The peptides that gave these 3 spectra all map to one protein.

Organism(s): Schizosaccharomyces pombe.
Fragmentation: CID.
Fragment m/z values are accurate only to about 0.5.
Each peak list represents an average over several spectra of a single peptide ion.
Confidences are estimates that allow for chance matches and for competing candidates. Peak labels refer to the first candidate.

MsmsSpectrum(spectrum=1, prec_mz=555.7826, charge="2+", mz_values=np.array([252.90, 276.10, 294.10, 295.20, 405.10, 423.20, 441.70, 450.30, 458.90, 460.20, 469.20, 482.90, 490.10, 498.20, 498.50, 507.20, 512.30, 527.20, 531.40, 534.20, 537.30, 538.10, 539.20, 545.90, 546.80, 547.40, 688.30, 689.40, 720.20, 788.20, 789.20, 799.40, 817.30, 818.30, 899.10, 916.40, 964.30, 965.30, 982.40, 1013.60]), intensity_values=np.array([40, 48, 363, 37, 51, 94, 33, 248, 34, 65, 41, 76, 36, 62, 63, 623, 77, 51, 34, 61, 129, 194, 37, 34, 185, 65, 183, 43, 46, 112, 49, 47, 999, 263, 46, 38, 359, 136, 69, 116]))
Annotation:
mz,ion
294.10,y2
423.20,y3
788.20,y6
916.40,y7
458.90,y7^2
1013.60,y8
507.20,y8^2
460.20,b4
688.30,b6
817.30,b7
964.30,b8
276.10,y2-H2O
405.10,y3-H2O
534.20,y4-H2O
799.40,b7-H2O
546.80,precursor-H2O^2
689.40,b6 iso1
789.20,y6 iso1
818.30,b7 iso1
965.30,b8 iso1
Possible peptides:
#1 PPQHVEEFK (confident, 99%)

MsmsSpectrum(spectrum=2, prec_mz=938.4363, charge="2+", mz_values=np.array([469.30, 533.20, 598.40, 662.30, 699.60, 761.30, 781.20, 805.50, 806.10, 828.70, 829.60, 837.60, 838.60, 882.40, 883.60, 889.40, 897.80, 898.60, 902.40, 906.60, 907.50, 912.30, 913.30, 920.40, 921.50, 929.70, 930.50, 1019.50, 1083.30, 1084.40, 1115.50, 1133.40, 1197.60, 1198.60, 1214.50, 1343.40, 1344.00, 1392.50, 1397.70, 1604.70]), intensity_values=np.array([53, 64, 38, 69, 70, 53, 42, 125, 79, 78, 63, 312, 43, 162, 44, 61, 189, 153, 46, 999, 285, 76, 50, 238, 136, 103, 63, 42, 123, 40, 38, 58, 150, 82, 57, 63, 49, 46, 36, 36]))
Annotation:
mz,ion
533.20,y4
662.30,y5
761.30,y6
889.40,y7
1083.30,y9
1197.60,y10
1397.70,y12
699.60,y12^2
837.60,y14^2
1115.50,b10
1214.50,b11
1343.40,b12
1604.70,b14
912.30,b8-H2O
902.40,a8
929.70,precursor-H2O^2
1084.40,y9 iso1
1198.60,y10 iso1
Possible peptides:
#1 SDLYSINHGQVEM(+15.99)NPR (confident, 99%)

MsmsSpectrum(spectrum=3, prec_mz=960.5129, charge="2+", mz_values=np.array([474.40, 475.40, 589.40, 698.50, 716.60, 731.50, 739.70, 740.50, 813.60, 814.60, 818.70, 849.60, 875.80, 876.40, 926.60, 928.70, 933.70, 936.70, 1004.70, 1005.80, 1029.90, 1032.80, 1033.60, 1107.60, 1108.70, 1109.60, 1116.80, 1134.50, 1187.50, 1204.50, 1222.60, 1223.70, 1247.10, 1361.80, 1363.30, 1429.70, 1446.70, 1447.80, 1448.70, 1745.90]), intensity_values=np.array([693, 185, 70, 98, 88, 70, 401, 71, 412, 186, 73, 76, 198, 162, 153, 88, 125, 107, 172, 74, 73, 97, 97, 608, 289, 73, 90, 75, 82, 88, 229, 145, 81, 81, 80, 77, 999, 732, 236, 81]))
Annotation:
mz,ion
474.40,y4
589.40,y5
849.60,y7
936.70,y8
1107.60,y10
1222.60,y11
739.70,y13^2
698.50,b6
813.60,b7
1446.70,b13
1745.90,b16
1033.60,y9-NH3
1361.80,y12-NH3
1429.70,b13-NH3
475.40,y4 iso1
814.60,b7 iso1
1108.70,y10 iso1
1223.70,y11 iso1
1447.80,b13 iso1
Possible peptides:
#1 SIIEVRDGNSFLDLSVR (confident, 99%)

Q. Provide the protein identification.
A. Probable UTP--glucose-1-phosphate uridylyltransferase (fyu1, P78811).

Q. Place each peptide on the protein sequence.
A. SIIEVRDGNSFLDLSVR (130-146), PPQHVEEFK (306-314), SDLYSINHGQVEMNPR (404-419).

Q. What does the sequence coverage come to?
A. That is 42 of 506 residues, so 8%.